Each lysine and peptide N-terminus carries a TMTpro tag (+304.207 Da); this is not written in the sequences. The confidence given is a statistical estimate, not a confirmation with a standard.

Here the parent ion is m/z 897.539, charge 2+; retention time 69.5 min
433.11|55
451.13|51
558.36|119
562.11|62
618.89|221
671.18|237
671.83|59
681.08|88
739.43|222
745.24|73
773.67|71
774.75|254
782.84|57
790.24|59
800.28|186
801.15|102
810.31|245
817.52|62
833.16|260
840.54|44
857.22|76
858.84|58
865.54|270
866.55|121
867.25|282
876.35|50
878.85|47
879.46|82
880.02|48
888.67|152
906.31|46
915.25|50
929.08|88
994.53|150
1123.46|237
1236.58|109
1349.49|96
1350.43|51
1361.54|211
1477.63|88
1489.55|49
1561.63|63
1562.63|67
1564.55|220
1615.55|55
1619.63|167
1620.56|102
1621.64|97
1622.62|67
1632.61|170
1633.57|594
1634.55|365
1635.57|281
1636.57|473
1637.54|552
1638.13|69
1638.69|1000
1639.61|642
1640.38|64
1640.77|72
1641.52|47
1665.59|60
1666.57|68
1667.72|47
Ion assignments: 558.36 (y5), 671.18 (y6), 800.28 (y7), 1361.54 (y9), 433.11 (b1), 865.54 (b2), 994.53 (b3), 1123.46 (b4), 1236.58 (b5), 618.89 (b5^2+), 1349.49 (b6), 1477.63 (b7), 739.43 (b7^2+), 774.75 (b8^2+), 1619.63 (b9), 810.31 (b9^2+), 888.67 (precursor-H2O^2+), 801.15 (y7 iso1), 866.55 (b2 iso1), 1350.43 (b6 iso1), 1620.56 (b9 iso1)
Candidates, best first:
#1 QKEEIIQAAR (99%)
Modifications: only the fixed ones; Chemical formula: C66[13C]14H138N18[15N]4O23; Theoretical neutral mass: 1793.0656 Da; Matched intensity: 33%; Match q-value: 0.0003; Precursor neutral mass: 1793.063 Da; Stretches of unproven order: none

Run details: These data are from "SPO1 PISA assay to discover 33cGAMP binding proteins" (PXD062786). Organism(s): Bacillus phage SPO1. The study asks which proteins in Bacillus phage SPO1-infected cell lysate bind the bacterial immune signal 3′3′-cGAMP, as part of discovering the anti-CBASS protein Acb4. Lysates were incubated with buffer, 3′3′-cGAMP or 3′3′-cGG, heated across a temperature gradient, and the soluble proteins were compared by TMT-multiplexed proteome integral solubility alteration (PISA) proteomics. Sample conditions: material: phage-infected cell lysate; extract: soluble protein after heat treatment (PISA); multiplexed conditions: buffer control, 3′3′-cGAMP 200 µM, 3′3′-cGG 200 µM; heat gradient 48–58 °C. Proteolysis was carried out with trypsin. Data were collected with CID fragmentation on Orbitrap Eclipse. The fragment scans are low resolution (about ±0.5 m/z).